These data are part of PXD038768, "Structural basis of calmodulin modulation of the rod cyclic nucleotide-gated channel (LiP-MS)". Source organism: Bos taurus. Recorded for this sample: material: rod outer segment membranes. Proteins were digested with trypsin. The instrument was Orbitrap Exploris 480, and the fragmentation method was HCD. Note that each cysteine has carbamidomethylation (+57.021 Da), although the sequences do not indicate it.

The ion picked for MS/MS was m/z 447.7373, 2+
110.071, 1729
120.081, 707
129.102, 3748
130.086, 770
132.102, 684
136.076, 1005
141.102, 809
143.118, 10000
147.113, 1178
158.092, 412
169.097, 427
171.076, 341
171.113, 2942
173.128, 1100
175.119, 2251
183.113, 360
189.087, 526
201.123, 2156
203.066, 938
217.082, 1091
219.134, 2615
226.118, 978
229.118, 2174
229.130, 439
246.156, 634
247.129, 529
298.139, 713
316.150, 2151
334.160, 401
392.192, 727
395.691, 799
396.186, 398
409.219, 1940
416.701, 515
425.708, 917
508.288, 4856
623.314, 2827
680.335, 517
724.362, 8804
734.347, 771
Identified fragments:
143.118: a2
724.362: y6
508.288: y4
171.113: b2
623.314: y5
175.119: y1
201.123: VT internal
316.150: VTD internal
409.219: y3
173.128: VT-CO internal
217.082: TD internal
136.076: imm Y
392.192: y3-NH3
298.139: VTD-H2O internal
246.156: y2
189.087: TD-CO internal
229.130: y2-NH3
158.092: y1-NH3
183.113: VT-H2O internal
Top candidate: AVTDVYAR, probability 99%
Mods: none | Mass error: -0.7 ppm | Bond coverage: 6 of 7 | Precursor neutral mass: 893.460 Da